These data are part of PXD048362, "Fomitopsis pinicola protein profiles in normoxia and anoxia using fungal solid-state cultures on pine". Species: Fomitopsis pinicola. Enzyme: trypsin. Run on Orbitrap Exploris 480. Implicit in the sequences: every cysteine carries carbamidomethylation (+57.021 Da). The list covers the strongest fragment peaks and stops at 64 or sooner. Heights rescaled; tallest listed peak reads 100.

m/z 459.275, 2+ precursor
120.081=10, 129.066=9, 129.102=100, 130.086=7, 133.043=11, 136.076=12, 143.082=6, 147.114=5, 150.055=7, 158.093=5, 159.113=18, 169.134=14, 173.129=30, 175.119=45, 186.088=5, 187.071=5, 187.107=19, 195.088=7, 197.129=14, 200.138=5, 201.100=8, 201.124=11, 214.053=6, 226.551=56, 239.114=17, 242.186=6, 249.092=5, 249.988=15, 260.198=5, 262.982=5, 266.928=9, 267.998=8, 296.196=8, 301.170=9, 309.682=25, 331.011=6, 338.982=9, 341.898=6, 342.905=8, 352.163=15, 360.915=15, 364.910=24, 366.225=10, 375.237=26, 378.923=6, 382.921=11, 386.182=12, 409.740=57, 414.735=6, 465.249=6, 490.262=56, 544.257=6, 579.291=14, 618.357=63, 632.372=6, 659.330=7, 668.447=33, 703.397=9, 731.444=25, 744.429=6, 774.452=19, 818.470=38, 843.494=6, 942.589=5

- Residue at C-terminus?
  It is arginine (R).

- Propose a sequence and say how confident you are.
  VSLKDTVR
Confidence in the match: high

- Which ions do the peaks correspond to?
  y1-17 (158.093), a2 (159.113), y1 (175.119), b2 (187.107), y5-17(2+) (301.170), y5(2+) (309.682), y6(2+) (366.225), y3 (375.237), y7(2+) (409.740), y4 (490.262), y5 (618.357), y6 (731.444), y7 (818.470)